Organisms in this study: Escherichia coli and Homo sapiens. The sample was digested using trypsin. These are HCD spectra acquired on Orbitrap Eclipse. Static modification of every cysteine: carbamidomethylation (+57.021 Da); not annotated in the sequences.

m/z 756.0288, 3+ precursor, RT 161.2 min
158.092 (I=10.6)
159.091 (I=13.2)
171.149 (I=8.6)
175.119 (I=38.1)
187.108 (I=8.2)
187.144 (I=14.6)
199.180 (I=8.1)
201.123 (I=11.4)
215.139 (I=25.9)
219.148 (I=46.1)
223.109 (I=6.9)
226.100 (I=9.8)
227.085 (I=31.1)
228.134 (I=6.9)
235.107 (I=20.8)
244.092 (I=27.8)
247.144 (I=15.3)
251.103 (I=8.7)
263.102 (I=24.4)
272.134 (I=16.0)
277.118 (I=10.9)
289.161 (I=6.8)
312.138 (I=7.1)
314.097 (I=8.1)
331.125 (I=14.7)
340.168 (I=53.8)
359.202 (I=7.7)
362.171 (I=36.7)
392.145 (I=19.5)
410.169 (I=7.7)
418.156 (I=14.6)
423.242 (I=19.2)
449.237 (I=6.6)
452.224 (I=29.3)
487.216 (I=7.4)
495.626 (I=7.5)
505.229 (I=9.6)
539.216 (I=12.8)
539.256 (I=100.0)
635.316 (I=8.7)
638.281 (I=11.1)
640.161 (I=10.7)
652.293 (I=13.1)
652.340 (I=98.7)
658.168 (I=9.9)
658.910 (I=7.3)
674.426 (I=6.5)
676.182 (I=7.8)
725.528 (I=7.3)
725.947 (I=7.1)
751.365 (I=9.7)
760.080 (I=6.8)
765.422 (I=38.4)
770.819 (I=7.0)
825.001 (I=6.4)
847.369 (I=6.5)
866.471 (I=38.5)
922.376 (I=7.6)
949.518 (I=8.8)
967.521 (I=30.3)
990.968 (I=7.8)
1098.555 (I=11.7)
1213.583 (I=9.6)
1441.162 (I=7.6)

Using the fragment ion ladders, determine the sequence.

For the precursor at m/z 756.0288 in charge state 3+, the neutral mass is 2265.065 Da.

y series, C-terminal residue first, counted from water plus a proton (19.018):
y1 175.119: +156.101 = R
y2 289.161: +114.042 = N
y3 452.224: +163.063 = Y
y4 539.256: +87.032 = S
y5 652.340: +113.084 = L/I
y6 765.422: +113.082 = L/I
y7 866.471: +101.049 = T
y8 967.521: +101.050 = T
y9 1098.555: +131.034 = M
y10 1213.583: +115.028 = D
Between the last y ion and the whole peptide (MH+): 1052.49 = a stretch of undetermined residues

b ladder, starting at 1.007 for a proton, read from the N-terminus:
b2 247.144: +246.137 = a gap that could be F + V
b3 362.171: +115.027 = D
b5 638.281: +276.110 = a gap that could be E + F
b6 751.365: +113.084 = L/I

The complement of y 1213.583 lies 302.13 from b 751.365: a stretch of undetermined residues

Result: [246.137 Da]D[276.110 Da]L[302.13 Da]DMTTLLSYNR, incomplete where a mass is shown. Any L could be I.

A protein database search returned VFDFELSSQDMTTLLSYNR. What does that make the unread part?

- VF: calculated 246.137, observed 246.137
- FE: calculated 276.111, observed 276.110
- SSQ: calculated 302.123, observed 302.13
Peptide mass: 2265.062 Da (calculated).

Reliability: almost certain, 99%
Marked peaks: [(158.09, "y1-NH3"), (175.12, "y1"), (187.14, "internal TL-CO"), (201.12, "internal LS"), (215.14, "internal TL"), (219.15, "a2"), (223.11, "internal SY-CO"), (235.11, "internal FD-CO"), (244.09, "internal QD"), (247.14, "b2"), (251.10, "internal SY"), (263.10, "internal FD"), (272.13, "y2-NH3"), (277.12, "internal FE"), (289.16, "y2"), (331.13, "internal SQD"), (362.17, "b3"), (392.15, "internal DFE"), (410.17, "internal FDF"), (418.16, "internal SSQD"), (452.22, "y3"), (505.23, "internal DFEL"), (539.22, "internal FDFE"), (539.26, "y4"), (635.32, "y5-NH3"), (638.28, "b5"), (652.34, "y5"), (751.37, "b6"), (765.42, "y6"), (866.47, "y7"), (967.52, "y8"), (1098.56, "y9"), (1213.58, "y10")]